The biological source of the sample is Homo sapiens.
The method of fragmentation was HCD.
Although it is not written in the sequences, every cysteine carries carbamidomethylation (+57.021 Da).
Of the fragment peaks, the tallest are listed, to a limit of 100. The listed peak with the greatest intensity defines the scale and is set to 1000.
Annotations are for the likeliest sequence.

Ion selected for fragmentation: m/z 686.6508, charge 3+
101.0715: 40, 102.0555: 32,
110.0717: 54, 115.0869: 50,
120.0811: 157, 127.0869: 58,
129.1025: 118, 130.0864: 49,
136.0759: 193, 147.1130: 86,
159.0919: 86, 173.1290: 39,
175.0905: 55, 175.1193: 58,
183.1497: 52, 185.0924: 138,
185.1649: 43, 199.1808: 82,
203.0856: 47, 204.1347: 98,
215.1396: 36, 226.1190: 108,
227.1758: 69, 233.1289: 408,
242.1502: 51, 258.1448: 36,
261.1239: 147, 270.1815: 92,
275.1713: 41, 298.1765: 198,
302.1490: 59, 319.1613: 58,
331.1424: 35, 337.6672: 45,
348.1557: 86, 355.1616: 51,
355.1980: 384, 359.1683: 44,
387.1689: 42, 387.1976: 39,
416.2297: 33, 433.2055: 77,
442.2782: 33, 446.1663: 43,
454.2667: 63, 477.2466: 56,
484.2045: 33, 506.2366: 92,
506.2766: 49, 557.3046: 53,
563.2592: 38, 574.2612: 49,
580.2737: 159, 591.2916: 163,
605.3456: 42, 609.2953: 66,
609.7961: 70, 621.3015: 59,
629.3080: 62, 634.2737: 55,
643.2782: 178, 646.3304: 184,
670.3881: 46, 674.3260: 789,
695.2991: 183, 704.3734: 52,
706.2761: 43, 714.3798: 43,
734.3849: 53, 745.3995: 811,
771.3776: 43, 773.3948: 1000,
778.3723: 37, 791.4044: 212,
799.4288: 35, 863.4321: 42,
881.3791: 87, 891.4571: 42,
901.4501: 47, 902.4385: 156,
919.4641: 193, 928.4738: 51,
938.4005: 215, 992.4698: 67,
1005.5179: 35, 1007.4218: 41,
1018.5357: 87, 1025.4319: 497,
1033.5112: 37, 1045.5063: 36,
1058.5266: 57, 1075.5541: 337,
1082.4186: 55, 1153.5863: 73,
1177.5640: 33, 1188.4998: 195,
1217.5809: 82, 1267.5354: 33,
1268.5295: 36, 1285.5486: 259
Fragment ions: y1 +K at 147.1130; y2 +G at 204.1347; y3 +D at 319.1613; y4 +N at 433.2055; y5 +F at 580.2737; y6 +D at 695.2991; y6++ at 348.1557; y7 +W at 881.3791; y8 +G at 938.4005; y9 +S at 1025.4319; y10 +Y at 1188.4998; y11 +P at 1285.5486; y11++ at 643.2782; b3 +SRD at 359.1683; b4 +F at 506.2366; b5++ +P at 302.1490; b6 +A at 674.3260; b6++ at 337.6672; b7 +V at 773.3948; b7++ at 387.1976; b9 +PY at 1033.5112; b11 +SG at 1177.5640; y1-H2O at 129.1025; y1-NH3 at 130.0864; y9-H2O at 1007.4218; y11-H2O at 1267.5354; y11-NH3 at 1268.5295; y11-H2O++ at 634.2737; a6 at 646.3304; a7 at 745.3995; a9 at 1005.5179; PY-CO internal at 233.1289; PY internal at 261.1239; SGW internal at 331.1424; SGWD internal at 446.1663; imm. F at 120.0811; imm. Y at 136.0759; imm. W at 159.0919
Possible sequences: {"SRDFPAVPYSGWDFNDGK": "99%"}
Mods: none
Molecular formula: C94H128N24O29
Error: +1.3 ppm
Explained intensity: 59%
Bonds covered: 15 of 17
Residues the ladder does not order: S1-D3